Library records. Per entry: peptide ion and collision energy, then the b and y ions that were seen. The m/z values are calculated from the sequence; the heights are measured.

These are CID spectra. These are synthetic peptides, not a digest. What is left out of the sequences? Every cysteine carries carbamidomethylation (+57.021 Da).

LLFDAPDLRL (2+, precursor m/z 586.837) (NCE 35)
* [227.175,0.31] <b2>
* [288.203,0.06] <y2>
* [342.706,0.06] <y6²⁺>
* [374.244,0.10] <b3>
* [401.287,0.23] <y3>
* [473.753,0.45] <y8²⁺>
* [489.271,0.18] <b4>
* [516.314,0.03] <y4>
* [521.290,0.26] <b9²⁺>
* [530.295,0.05] <y9²⁺>
* [560.308,0.48] <b5>
* [613.367,0.98] <y5>
* [684.404,0.33] <y6>
* [772.388,0.07] <b7>
* [799.431,0.44] <y7>
* [885.472,0.03] <b8>
* [946.499,1.00] <y8>
* [1059.583,0.02] <y9>

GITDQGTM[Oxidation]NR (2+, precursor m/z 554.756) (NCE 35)
* [171.113,0.06] <b2>
* [175.119,0.03] <y1>
* [272.160,0.13] <b3>
* [289.162,0.10] <y2>
* [361.666,0.13] <y6²⁺>
* [387.187,0.10] <b4>
* [419.180,0.07] <y7²⁺>
* [436.197,0.16] <y3>
* [469.703,1.00] <y8²⁺>
* [515.246,0.23] <b5>
* [526.245,0.06] <y9²⁺>
* [537.245,0.64] <y4>
* [572.267,0.06] <b6>
* [594.266,0.66] <y5>
* [673.315,0.07] <b7>
* [722.325,0.35] <y6>
* [820.351,0.09] <b8>
* [837.352,0.29] <y7>
* [934.393,0.05] <b9>
* [938.400,0.24] <y8>

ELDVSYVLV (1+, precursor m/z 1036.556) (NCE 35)
* [358.161,0.02] <b3>
* [457.229,0.04] <b4>
* [493.302,0.02] <y4>
* [544.261,0.05] <b5>
* [580.334,0.03] <y5>
* [679.403,0.03] <y6>
* [707.325,0.26] <b6>
* [806.393,1.00] <b7>
* [919.477,0.88] <b8>

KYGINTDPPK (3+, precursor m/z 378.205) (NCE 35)
* [147.113,0.03] <y1>
* [171.113,0.05] <y3²⁺>
* [228.626,0.03] <y4²⁺>
* [244.166,0.04] <y2>
* [279.150,0.05] <y5²⁺>
* [288.661,0.06] <b5²⁺>
* [292.166,0.04] <b2>
* [336.172,0.05] <y6²⁺>
* [339.184,0.12] <b6²⁺>
* [341.218,1.00] <y3>
* [349.187,0.03] <b3>
* [396.698,0.49] <b7²⁺>
* [445.224,0.04] <b8²⁺>
* [456.245,0.09] <y4>
* [462.271,0.17] <b4>
* [493.751,0.06] <b9²⁺>
* [502.756,0.03] <y9²⁺>
* [557.293,0.05] <y5>
* [576.314,0.12] <b5>

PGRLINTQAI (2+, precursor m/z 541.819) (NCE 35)
* [203.139,0.06] <y2>
* [311.183,0.06] <b3>
* [326.200,0.03] <b6²⁺>
* [331.198,0.02] <y3>
* [376.724,0.04] <b7²⁺>
* [424.267,0.05] <b4>
* [432.245,0.31] <y4>
* [440.754,0.49] <b8²⁺>
* [476.272,1.00] <b9²⁺>
* [537.351,0.04] <b5>
* [651.394,0.19] <b6>
* [752.441,0.08] <b7>
* [772.456,0.01] <y7>
* [880.500,0.18] <b8>
* [951.537,0.06] <b9>

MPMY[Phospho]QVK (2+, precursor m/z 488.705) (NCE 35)
* [229.101,0.02] <b2>
* [360.141,0.04] <b3>
* [374.240,0.11] <y3>
* [423.185,1.00] <y6²⁺>
* [617.269,0.07] <y4>
* [731.229,0.03] <b5>
* [748.310,0.20] <y5>
* [830.298,0.07] <b6>
* [845.363,0.45] <y6>

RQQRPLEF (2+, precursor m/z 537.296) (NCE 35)
* [166.086,0.04] <y1>
* [285.167,0.16] <b2>
* [295.129,0.03] <y2>
* [333.693,0.03] <b5²⁺>
* [390.235,0.15] <b6²⁺>
* [395.216,0.02] <y6²⁺>
* [408.213,0.01] <y3>
* [413.226,0.08] <b3>
* [454.757,1.00] <b7²⁺>
* [459.246,0.01] <y7²⁺>
* [505.266,0.23] <y4>
* [569.327,0.14] <b4>
* [661.367,0.03] <y5>
* [789.425,0.07] <y6>
* [917.484,0.12] <y7>

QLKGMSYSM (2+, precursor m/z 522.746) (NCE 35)
* [237.090,1.00] <y2>
* [400.154,0.25] <y3>
* [448.221,0.50] <b8²⁺>
* [458.717,0.25] <y8²⁺>
* [487.186,0.38] <y4>
* [558.307,0.12] <b5>
* [803.343,0.38] <y7>
* [808.402,0.50] <b7>
* [895.434,0.38] <b8>

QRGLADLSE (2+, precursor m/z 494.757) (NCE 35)
* [148.060,0.15] <y1>
* [228.140,0.03] <b4²⁺>
* [235.092,0.81] <y2>
* [285.167,0.05] <b2>
* [321.172,0.02] <b6²⁺>
* [342.188,0.02] <b3>
* [348.177,0.21] <y3>
* [377.714,0.24] <b7²⁺>
* [421.230,0.80] <b8²⁺>
* [430.727,0.06] <y8²⁺>
* [455.272,0.17] <b4>
* [463.203,0.88] <y4>
* [526.310,0.22] <b5>
* [534.241,0.07] <y5>
* [641.337,0.34] <b6>
* [647.325,0.01] <y6>
* [704.346,0.07] <y7>
* [754.421,1.00] <b7>
* [841.453,0.48] <b8>
* [860.447,0.01] <y8>

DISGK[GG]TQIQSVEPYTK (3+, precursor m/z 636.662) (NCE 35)
* [229.118,0.10] <b2>
* [316.150,0.03] <b3>
* [411.224,0.02] <y3>
* [476.243,0.09] <y8²⁺>
* [479.254,0.07] <b8²⁺>
* [508.277,0.14] <y4>
* [532.785,0.09] <y9²⁺>
* [543.283,0.16] <b9²⁺>
* [586.799,0.07] <b10²⁺>
* [596.814,0.01] <y10²⁺>
* [615.310,0.10] <b5>
* [647.338,0.04] <y11²⁺>
* [700.854,0.05] <b12²⁺>
* [716.357,0.02] <b6>
* [736.388,0.10] <y6>
* [768.407,0.05] <y12²⁺>
* [796.918,0.19] <y13²⁺>
* [823.420,0.24] <y7>
* [840.434,1.00] <y14²⁺>
* [844.416,0.07] <b7>
* [881.436,0.01] <b15²⁺>
* [896.976,0.02] <y15²⁺>
* [951.478,0.09] <y8>
* [957.500,0.05] <b8>
* [1064.562,0.01] <y9>

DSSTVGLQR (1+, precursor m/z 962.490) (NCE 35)
* [473.283,0.02] <y4>
* [572.352,0.02] <y5>
* [673.399,0.02] <y6>
* [760.431,0.03] <y7>
* [847.463,1.00] <y8>